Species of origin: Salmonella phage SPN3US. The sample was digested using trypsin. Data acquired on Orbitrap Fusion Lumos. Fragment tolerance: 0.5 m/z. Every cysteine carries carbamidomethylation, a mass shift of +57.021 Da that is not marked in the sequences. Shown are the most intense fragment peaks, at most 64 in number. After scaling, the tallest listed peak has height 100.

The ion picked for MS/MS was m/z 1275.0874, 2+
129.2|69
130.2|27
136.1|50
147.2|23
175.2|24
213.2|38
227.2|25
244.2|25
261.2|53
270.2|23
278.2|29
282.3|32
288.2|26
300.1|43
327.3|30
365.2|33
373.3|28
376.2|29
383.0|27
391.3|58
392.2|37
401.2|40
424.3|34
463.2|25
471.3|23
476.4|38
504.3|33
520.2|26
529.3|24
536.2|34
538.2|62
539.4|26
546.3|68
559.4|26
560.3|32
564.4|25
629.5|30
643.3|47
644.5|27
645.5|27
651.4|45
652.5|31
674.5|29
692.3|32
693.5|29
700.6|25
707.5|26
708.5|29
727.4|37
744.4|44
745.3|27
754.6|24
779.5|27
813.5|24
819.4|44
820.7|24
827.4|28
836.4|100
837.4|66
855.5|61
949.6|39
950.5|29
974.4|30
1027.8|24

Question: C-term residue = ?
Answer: K (lysine).

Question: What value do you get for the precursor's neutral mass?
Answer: M = (m/z − 1.00728) × 2 = 2548.160 Da.

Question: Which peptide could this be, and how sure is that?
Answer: YPDSTYQPNANYWLGQLNYNK
Posterior probability: 99%

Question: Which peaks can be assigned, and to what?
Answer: y7 at 836.4, y1-H2O at 129.2, b5-H2O at 546.3, y7+i at 837.4, y4 at 538.2, b7 at 855.5, y2 or b2 at 261.2, y5 at 651.4, y8 at 949.6, b6 at 727.4, y3 at 424.3, b3 at 376.2, y8+i at 950.5, a7 at 827.4, y6 at 779.5, y4+i at 539.4, y4-H2O at 520.2, y2-NH3 or b2-NH3 at 244.2, b5 at 564.4, b4 at 463.2, y1 at 147.2

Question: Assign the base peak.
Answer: It is y7 at m/z 836.4: the last 7 residues (GQLNYNK), charge 1+.